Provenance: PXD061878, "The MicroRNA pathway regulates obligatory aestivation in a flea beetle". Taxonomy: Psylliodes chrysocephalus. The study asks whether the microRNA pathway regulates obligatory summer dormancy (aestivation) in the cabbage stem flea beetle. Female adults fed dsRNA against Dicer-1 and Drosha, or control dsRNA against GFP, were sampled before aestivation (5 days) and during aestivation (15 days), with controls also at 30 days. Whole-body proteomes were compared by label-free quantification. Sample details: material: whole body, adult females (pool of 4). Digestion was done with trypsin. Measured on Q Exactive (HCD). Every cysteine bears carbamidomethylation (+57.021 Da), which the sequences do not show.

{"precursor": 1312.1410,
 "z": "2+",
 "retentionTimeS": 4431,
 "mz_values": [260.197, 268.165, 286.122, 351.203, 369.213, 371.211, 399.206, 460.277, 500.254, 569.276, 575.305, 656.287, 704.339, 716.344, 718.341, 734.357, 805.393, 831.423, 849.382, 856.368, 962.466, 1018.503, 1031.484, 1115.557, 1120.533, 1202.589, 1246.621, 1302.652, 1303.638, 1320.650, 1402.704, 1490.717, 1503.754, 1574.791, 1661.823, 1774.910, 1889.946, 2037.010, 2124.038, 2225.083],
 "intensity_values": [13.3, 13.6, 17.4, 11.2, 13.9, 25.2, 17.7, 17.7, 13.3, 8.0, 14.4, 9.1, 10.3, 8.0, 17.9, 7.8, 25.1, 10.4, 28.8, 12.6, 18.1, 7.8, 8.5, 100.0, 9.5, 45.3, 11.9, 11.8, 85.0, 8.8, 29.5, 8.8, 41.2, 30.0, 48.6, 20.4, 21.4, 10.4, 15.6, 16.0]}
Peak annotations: 260.20 -> y2, 268.17 -> int PGI, 286.12 -> b3, 369.21 -> int PGIT, 371.21 -> a4, 399.21 -> b4, 460.28 -> y4, 500.25 -> b5, 569.28 -> b6-H2O, 575.31 -> y5, 716.34 -> b7-H2O, 734.36 -> b7, 805.39 -> y7, 831.42 -> y17 2+, 849.38 -> b8, 962.47 -> b9, 1018.50 -> y10, 1031.48 -> b10-H2O, 1115.56 -> y11, 1120.53 -> b11, 1202.59 -> y12, 1246.62 -> y25 2+, 1303.64 -> y13, 1320.65 -> b13, 1402.70 -> y14, 1490.72 -> b15-H2O, 1503.75 -> y15, 1574.79 -> y16, 1661.82 -> y17, 1774.91 -> y18, 1889.95 -> y19, 2037.01 -> y20, 2124.04 -> y21, 2225.08 -> y22
Suggested sequence: MPGITSFDLSATVTSPGGVTEDAEIK
Confidence in the match: 0.99
Molecular formula: C113H183N27O42S
Calculated mass: 2622.2735 Da
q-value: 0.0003
Protein match: Filamin (PSYICH_LOCUS4462, A0A9P0GBA2)
Residues: 440-465
Species: Psylliodes chrysocephalus